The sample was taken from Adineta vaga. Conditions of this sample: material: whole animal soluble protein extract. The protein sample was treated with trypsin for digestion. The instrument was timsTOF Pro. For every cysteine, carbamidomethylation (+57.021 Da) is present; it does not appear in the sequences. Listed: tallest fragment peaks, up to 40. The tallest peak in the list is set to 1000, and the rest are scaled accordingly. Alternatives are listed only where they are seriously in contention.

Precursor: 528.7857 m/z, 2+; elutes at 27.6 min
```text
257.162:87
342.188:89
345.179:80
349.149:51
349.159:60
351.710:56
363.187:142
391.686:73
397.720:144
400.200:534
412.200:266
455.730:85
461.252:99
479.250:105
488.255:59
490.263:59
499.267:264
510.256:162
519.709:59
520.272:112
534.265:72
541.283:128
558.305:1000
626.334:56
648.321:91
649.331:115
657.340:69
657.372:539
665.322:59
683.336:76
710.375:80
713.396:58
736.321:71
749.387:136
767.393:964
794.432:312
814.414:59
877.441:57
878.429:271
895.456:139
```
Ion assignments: 461.252 [y3]; 558.305 [y4]; 657.372 [y5]; 794.432 [y6]; 397.720 [y6++]; 479.250 [y7++]; 400.200 [b3]; 499.267 [b4]; 455.730 [b7++]; 257.162 [y2-H2O]; 541.283 [y4-NH3]; 520.272 [parent-NH3++]; 412.200 [PWQ internal]
First choice: VYHVPWQK
Certainty: very high
Intensity explained: 53% | Bond coverage: 6 of 7 | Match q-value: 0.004